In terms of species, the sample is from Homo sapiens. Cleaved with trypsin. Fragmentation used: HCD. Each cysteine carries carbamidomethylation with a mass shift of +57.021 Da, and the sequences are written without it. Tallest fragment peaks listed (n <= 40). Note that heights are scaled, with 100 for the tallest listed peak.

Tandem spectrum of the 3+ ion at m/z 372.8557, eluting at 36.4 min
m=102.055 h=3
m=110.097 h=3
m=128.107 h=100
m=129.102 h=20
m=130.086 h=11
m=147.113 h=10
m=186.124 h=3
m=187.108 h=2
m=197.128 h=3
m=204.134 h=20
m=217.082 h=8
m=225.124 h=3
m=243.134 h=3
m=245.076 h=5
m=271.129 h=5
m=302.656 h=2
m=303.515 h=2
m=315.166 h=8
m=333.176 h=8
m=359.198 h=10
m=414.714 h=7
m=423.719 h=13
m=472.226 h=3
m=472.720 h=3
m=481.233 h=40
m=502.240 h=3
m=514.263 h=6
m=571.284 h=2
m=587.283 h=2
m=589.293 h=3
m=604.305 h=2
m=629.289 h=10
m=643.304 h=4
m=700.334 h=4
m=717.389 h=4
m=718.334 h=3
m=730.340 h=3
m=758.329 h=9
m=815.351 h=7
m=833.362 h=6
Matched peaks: a1 (128.107) | y8(2+) (481.233) | y1-H2O (129.102) | y2 (204.134) | y7(2+) (423.719) | y1-NH3 (130.086) | y6(2+) (359.198) | y1 (147.113) | internal-DE-CO (217.082) | y3-H2O (315.166) | y3 (333.176) | y7-H2O(2+) (414.714) | internal-DELR (514.263) | internal-DE (245.076) | b2 (271.129) | y6 (717.389) | y2-H2O (186.124) | a2 (243.134) | immonium E (102.055) | y8-NH3(2+) (472.720) | y8-H2O(2+) (472.226) | y5 (604.305) | y5-NH3 (587.283) | y2-NH3 (187.108) | y5(2+) (302.656)
Candidates, best first:
1. [+42.0106]-LDELRDEGK (90%)
Backbone bonds with an ion: 7 of 8 | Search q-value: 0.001 | Organism: Homo sapiens | Measured neutral mass: 1115.545 Da | Order taken from the database: R5-D6